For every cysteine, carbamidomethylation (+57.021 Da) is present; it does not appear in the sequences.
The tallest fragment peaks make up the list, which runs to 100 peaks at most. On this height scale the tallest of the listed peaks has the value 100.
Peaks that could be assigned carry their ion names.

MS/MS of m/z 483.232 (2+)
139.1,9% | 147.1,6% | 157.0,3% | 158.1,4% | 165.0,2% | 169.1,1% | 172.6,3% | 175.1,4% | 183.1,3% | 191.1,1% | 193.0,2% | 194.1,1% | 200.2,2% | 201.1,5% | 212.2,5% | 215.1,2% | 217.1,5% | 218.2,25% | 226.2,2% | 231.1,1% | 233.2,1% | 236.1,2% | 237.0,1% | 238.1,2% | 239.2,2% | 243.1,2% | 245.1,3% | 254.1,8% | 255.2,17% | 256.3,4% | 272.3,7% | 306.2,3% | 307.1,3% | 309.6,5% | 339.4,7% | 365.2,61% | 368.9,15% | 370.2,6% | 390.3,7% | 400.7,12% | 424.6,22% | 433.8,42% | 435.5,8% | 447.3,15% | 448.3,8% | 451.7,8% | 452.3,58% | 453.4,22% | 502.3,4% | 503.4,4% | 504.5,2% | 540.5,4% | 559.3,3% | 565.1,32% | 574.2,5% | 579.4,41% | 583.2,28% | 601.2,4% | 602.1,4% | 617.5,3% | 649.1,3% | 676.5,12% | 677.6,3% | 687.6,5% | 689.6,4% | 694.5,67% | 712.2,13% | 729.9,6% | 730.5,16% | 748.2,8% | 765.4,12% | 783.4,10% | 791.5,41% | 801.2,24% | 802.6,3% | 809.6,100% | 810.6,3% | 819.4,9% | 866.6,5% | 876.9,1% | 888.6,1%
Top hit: none found

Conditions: This one is from Bacillus subtilis subsp. subtilis str. 168. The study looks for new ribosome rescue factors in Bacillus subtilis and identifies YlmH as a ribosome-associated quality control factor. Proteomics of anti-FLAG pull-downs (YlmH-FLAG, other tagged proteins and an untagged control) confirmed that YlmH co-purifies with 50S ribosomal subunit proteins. FLAG-tagged protein pulled down with anti-FLAG M2 beads from LB-grown cells, SDS-PAGE, in-gel trypsin digestion, C18 cleanup; Easy-nLC 1200, 50 cm C18 column, 60 min gradient, Q Exactive Plus, HCD, label-free. Recorded for this sample: strain: 168; material: cells; medium: LB; extract: anti-FLAG affinity pull-down, in-gel tryptic digest. The protease used was trypsin. MS instrument: Q Exactive Plus. Expect fragment mass errors of up to 0.5 m/z.